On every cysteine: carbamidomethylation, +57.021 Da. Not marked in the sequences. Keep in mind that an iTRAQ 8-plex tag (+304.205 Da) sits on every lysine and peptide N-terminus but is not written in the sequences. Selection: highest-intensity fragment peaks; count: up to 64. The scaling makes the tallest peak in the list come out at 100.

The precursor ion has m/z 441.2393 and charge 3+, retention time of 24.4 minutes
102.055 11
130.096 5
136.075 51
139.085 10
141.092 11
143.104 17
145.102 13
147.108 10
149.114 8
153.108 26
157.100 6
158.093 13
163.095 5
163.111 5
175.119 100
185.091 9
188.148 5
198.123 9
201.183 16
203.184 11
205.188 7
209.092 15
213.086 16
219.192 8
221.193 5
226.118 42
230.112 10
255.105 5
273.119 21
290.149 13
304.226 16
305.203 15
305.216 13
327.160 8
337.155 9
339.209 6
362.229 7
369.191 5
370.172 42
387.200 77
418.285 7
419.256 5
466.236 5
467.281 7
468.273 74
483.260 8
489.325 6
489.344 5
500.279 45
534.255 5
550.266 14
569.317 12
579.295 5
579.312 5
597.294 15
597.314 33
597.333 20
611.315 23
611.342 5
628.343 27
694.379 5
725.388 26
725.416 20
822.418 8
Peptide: YEPQLPDR - confident, 99%
Mods: only the fixed ones; Formula: C52[13C]7H92N15[15N]O18; Backbone bonds with an ion: 7 of 7; Source protein: Laminin subunit beta 1 (LAMB1, A0ABI7X5Y1); Position in protein: 616-623; Measured neutral mass: 1320.696 Da; Stretches of unproven order: none
Fragment annotation: 175.119 is y1 | 290.149 is y2 | 387.200 is y3 | 500.279 is y4 | 628.343 is y5 | 725.388 is y6 | 468.273 is b1 | 597.314 is b2 | 694.379 is b3 | 822.418 is b4 | 158.093 is y1-NH3 | 273.119 is y2-NH3 | 369.191 is y3-H2O | 370.172 is y3-NH3 | 483.260 is y4-NH3 | 611.315 is y5-NH3 | 579.312 is b2-H2O | 569.317 is a2 | 185.091 is internal PD-CO | 198.123 is internal PQ-CO | 213.086 is internal PD | 226.118 is internal PQ | 102.055 is imm E | 136.075 is imm Y

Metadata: This sample is of Felis catus origin. Experimental condition: time: 7 days post-infection. Proteolysis: trypsin. Acquisition was done on TripleTOF 5600.